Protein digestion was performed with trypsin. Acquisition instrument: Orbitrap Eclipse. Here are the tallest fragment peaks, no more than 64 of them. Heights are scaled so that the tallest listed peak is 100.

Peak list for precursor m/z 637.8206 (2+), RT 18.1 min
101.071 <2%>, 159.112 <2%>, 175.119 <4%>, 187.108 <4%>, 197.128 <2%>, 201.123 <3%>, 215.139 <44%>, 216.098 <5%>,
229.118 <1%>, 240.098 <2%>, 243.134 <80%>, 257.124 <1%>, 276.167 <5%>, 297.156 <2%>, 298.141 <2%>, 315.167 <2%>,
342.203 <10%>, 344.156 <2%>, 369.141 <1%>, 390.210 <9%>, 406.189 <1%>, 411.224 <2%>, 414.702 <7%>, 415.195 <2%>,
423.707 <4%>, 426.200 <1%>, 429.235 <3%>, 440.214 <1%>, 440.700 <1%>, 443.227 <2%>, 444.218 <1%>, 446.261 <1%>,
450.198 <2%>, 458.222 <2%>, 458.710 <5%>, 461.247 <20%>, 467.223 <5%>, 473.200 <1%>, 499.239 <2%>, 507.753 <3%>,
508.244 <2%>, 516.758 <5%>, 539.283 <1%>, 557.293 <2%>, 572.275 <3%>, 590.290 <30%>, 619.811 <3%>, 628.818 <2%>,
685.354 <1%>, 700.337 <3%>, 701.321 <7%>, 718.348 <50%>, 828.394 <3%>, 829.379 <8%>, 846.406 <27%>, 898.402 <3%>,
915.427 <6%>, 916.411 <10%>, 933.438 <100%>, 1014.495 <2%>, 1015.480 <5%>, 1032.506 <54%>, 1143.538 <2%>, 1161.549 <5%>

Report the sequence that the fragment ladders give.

The precursor sits at m/z 637.8206 with charge 2+, so the neutral mass is 1273.627 Da.

Take water plus a proton (19.018) as the start and read the y series from the C-terminus:
y1 175.119: +156.101 = R
y2 276.167: +101.048 = T
y3 390.210: +114.043 = N
y4 461.247: +71.037 = A
y5 590.290: +129.043 = E
y6 718.348: +128.058 = Q
y7 846.406: +128.058 = Q
y8 933.438: +87.032 = S
y9 1032.506: +99.068 = V
y10 1161.549: +129.043 = E
Final y -> MH+: 113.08 = L/I

b series, N-terminal end first, starting from the mass of a proton (1.007):
b2 243.134: +242.127 = perhaps E + L/I, or K + N (order unknown)
b3 342.203: +99.069 = V
b4 429.235: +87.032 = S
b5 557.293: +128.058 = Q
b6 685.354: +128.061 = Q

The spectrum is assigned to LEVSQQEANTR, calculated mass 1273.626 Da. The masses do not tell L from I, so that choice is not read from the ladders.

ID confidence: 0.99
Peak identities: 175.12 [y1], 276.17 [y2], 390.21 [y3], 461.25 [y4], 590.29 [y5], 718.35 [y6], 846.41 [y7], 423.71 [y7++], 933.44 [y8], 467.22 [y8++], 1032.51 [y9], 516.76 [y9++], 1161.55 [y10], 243.13 [b2], 342.20 [b3], 429.24 [b4], 557.29 [b5], 685.35 [b6], 444.22 [y4-NH3], 572.28 [y5-H2O], 700.34 [y6-H2O], 701.32 [y6-NH3], 828.39 [y7-H2O], 829.38 [y7-NH3], 414.70 [y7-H2O++], 415.20 [y7-NH3++], 915.43 [y8-H2O], 916.41 [y8-NH3], 458.22 [y8-H2O++], 458.71 [y8-NH3++], 1014.50 [y9-H2O], 1015.48 [y9-NH3], 507.75 [y9-H2O++], 508.24 [y9-NH3++], 1143.54 [y10-H2O], 411.22 [b4-H2O], 539.28 [b5-H2O], 215.14 [a2], 628.82 [prec-H2O++], 159.11 [int(VS-CO)], 187.11 [int(VS)], 201.12 [int(EV-CO)], 216.10 [int(SQ)], 229.12 [int(EV)], 257.12 [int(QQ)], 297.16 [int(VSQ-H2O)], 315.17 [int(VSQ)], 344.16 [int(SQQ)], 443.23 [int(VSQQ)], 473.20 [int(SQQE)], 101.07 [imm Q]